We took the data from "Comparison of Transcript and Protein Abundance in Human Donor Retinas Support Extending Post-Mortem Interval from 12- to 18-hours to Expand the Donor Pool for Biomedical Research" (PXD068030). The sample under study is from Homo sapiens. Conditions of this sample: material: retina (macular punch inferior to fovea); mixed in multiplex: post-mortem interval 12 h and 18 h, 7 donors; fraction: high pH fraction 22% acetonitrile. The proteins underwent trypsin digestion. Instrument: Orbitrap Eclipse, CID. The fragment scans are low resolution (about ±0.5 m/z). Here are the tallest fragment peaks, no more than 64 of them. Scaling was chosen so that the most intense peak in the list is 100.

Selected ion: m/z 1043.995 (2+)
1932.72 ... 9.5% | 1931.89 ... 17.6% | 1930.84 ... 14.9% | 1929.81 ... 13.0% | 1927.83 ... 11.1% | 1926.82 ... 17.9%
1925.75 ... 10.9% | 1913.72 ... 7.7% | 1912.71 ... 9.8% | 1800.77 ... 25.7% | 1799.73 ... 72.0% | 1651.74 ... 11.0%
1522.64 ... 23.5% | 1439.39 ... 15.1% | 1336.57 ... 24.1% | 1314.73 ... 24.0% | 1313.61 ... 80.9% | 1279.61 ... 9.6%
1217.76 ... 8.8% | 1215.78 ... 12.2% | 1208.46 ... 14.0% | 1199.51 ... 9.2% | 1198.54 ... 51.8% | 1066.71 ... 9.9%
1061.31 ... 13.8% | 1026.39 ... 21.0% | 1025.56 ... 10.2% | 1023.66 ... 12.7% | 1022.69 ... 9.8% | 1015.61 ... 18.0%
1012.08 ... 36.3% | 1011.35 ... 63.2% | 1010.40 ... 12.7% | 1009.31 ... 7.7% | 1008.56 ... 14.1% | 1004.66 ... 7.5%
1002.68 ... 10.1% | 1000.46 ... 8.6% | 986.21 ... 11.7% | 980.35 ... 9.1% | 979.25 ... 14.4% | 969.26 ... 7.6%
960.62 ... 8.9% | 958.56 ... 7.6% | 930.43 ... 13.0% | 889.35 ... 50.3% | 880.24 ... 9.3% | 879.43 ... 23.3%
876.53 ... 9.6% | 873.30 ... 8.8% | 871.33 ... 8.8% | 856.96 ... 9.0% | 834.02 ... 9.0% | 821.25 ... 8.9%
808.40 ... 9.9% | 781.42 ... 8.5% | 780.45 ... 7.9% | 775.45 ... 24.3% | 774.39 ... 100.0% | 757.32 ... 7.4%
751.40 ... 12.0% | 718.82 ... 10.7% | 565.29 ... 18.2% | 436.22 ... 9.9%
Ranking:
* [TMTpro]-MEWGAFGDDGSLNDIR: confident, 99%
Calculated mass: 2085.9750 Da; Source protein: Hexokinase-2 (HK2, P52789); Residues: 259-274; Species: Homo sapiens; Cleavage: one end was not made by the enzyme; Stretches of unproven order: G7-D8, G10-D14
Fragment ions:
ion	m/z
y7+	774.39
y8+	889.35
y10+	1061.31
y11+	1208.46
y12+	1279.61
y13+	1336.57
y14+	1522.64
y15+	1651.74
b1+	436.22
b2+	565.29
b3+	751.40
b4+	808.40
b5+	879.43
b6+	1026.39
b8+	1198.54
b9+	1313.61
b14+	1799.73
b15+	1912.71
y7-NH3+	757.32
b6-H2O+	1008.56
a4+	780.45
y7+ isotope	775.45
b5+ isotope	880.24
b8+ isotope	1199.51
b9+ isotope	1314.73
b14+ isotope	1800.77
b15+ isotope	1913.72